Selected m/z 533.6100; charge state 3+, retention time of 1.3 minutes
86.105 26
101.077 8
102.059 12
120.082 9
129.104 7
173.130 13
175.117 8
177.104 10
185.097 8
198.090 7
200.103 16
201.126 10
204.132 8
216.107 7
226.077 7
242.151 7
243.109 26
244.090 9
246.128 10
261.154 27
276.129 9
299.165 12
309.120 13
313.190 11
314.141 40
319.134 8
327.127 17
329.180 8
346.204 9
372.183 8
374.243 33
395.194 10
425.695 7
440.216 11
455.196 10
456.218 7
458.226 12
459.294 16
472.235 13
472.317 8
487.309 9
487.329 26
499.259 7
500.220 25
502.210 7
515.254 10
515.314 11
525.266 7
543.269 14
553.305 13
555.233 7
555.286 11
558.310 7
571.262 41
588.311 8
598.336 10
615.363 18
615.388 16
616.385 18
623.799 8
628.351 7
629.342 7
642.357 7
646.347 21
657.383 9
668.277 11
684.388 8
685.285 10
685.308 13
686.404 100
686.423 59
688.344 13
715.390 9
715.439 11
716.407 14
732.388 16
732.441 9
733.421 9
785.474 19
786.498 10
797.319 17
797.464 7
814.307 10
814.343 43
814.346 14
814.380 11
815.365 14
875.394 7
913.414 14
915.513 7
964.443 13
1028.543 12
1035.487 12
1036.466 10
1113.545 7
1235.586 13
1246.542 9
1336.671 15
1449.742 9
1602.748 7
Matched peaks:
- 204.132: y2 +GK
- 261.154: y3 +G
- 374.243: y4 +L
- 487.329: y5 +I
- 615.388: y6 +Q
- 686.423: y7 +A
- 785.474: y8 +V
- 243.109: b2 +[Carbamidomethyl]-AN
- 314.141: b3 +A
- 500.220: b4 +W
- 571.262: b5 +A
- 685.308: b6 +N
- 814.346: b7 +E
- 913.414: b8 +V
- 668.277: b6-17
- 797.319: b7-17
- 543.269: a5
Candidate: [Carbamidomethyl]-ANAWANEVAQILGGK
How sure: 0.75
Runners-up: none of these - 0.25
Neutral mass: 1597.808 Da

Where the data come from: enzyme=trypsin.